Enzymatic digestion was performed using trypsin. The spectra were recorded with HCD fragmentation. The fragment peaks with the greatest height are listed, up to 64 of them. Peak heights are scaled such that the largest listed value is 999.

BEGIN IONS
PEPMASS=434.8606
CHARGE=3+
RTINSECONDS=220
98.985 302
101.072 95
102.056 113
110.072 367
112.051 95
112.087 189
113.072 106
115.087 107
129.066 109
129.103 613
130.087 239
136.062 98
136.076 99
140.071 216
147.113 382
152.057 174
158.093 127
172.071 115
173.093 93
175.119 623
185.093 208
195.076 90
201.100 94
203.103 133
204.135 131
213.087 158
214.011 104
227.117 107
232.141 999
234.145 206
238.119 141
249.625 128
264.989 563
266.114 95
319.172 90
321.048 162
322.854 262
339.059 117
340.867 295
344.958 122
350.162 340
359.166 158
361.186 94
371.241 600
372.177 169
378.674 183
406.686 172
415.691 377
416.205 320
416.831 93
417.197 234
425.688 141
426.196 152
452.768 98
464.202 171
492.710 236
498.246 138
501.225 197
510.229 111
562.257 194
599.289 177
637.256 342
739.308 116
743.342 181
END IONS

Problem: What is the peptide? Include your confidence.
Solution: ETAGNSGSTHEGR (confident)

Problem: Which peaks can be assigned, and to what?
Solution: y2 at 232.141, y1 at 175.119, y8^2 at 415.691, imm(H) at 110.072, y10-NH3^2 at 492.710, y10^2 at 501.225, imm(R-NH3) at 112.087, y7 at 743.342, y5 at 599.289, y8-H2O^2 at 406.686, y9-NH3^2 at 464.202, y7^2 at 372.177, b2-H2O at 213.087, y4 at 498.246, a2 at 203.103, y4^2 at 249.625, y1-NH3 at 158.093, a1 at 102.056, y3 at 361.186

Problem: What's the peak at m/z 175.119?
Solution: m/z 175.119 represents y1, namely the last residue (R), charge 1+.

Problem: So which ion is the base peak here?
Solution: Peak m/z 232.141 -> y2: the last 2 residues (GR), charge 1+.

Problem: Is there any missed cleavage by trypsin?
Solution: Missed sites: 0.

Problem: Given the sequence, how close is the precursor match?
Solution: +0.3 ppm, based on a calculated m/z of 434.8605.